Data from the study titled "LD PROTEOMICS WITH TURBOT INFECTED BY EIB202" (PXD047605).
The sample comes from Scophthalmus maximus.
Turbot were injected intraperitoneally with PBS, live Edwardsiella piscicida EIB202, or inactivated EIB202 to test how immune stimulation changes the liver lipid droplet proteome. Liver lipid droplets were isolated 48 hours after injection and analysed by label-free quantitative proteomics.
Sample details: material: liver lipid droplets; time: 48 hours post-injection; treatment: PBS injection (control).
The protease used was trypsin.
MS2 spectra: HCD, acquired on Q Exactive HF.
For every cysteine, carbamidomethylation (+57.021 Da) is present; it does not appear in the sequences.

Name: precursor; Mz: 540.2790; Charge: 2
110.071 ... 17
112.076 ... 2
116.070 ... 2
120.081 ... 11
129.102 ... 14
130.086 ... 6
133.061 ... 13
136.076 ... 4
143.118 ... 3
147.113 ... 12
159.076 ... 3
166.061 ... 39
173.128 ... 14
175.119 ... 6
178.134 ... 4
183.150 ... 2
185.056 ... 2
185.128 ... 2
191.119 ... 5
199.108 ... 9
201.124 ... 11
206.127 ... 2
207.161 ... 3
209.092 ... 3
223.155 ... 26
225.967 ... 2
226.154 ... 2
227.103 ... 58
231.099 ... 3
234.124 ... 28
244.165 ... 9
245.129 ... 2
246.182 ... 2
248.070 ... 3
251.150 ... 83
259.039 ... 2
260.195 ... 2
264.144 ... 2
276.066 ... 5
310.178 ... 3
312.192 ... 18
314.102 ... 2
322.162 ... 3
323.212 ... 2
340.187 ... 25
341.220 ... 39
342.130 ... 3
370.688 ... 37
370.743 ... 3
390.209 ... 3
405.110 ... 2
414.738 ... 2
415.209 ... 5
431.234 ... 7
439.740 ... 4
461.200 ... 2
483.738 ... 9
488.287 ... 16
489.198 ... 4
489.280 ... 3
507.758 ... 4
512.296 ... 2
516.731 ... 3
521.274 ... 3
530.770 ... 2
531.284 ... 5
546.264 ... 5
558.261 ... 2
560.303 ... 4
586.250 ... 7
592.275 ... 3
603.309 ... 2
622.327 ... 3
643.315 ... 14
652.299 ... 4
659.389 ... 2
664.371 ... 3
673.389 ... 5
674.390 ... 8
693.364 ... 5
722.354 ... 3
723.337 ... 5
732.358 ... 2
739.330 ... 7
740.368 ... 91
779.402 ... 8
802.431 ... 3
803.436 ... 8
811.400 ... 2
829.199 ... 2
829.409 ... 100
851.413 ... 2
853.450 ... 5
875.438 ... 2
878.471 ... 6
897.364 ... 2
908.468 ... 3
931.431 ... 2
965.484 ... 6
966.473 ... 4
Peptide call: LHPEDFPPK
Probability: 0.99
Modified residues: none | Formula: C51H74N12O14 | Calculated monoisotopic mass: 1078.5447 Da | Error: -1.2 ppm | Explained intensity: 39% | Cleavages seen: 8 of 8 | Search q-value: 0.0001 | Order not fixed by the main ion series: none
Fragment ions:
110.071	H immonium
120.081	F immonium
129.102	y1-H2O
130.086	y1-NH3
147.113	y1
223.155	a2
226.154	y2-H2O
244.165	y2
251.150	b2
341.220	y3
342.130	internal-PED
415.209	y7 2+
483.738	y8 2+
488.287	y4
489.198	internal-PEDF
586.250	internal-PEDFP
592.275	b5
603.309	y5
732.358	y6
811.400	y7-H2O
829.409	y7
966.473	y8
Apparently also in the isolation window: DCELENAVK (2+, m/z 539.25): y2 246.182, b2 276.066, b3 405.110, y5 560.303, y6 673.389, y7 802.431